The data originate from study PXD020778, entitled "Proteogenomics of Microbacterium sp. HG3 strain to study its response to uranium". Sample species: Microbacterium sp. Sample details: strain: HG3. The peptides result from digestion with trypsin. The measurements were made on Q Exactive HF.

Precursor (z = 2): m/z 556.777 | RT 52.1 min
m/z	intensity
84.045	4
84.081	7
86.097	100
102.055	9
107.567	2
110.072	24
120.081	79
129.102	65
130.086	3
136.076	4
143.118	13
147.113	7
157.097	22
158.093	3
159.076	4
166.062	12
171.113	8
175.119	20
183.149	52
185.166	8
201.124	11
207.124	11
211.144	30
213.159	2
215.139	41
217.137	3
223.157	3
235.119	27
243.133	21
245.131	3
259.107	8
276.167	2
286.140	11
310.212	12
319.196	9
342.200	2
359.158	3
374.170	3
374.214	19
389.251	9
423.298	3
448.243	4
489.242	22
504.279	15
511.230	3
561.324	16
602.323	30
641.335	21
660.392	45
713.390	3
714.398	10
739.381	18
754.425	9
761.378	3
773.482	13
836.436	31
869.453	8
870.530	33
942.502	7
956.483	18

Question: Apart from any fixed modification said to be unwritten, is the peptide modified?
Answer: Modified: yes (acetylation on the N-terminus).

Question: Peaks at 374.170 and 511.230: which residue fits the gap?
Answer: The peaks are 137.060 apart, matching histidine (H) with residue mass 137.059.

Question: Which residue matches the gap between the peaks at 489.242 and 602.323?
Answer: Observed 113.081, residue mass 113.084, matched to leucine or isoleucine (L/I).

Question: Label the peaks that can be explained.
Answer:
  175.119 y1 +R
  374.214 y4 +AAG
  489.242 y5 +D
  602.323 y6 +L
  739.381 y7 +H
  836.436 y8 +P
  374.170 b3 +[Acetyl]-SFP
  511.230 b4 +H
  158.093 y1-17
  259.107 b2-18
  102.055 a1
  86.097 imm L/I
  110.072 imm H
  120.081 imm F

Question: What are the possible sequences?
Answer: [Acetyl]-SFPHLDAAGR
Reliability: very strong, 99%
Alternatives: nothing close
Probably co-isolated: IEPIVLETAK (2+), giving y1 147.113, b2 243.133, y3 319.196, y4 448.243, y5 561.324, y6 660.392, y8 870.530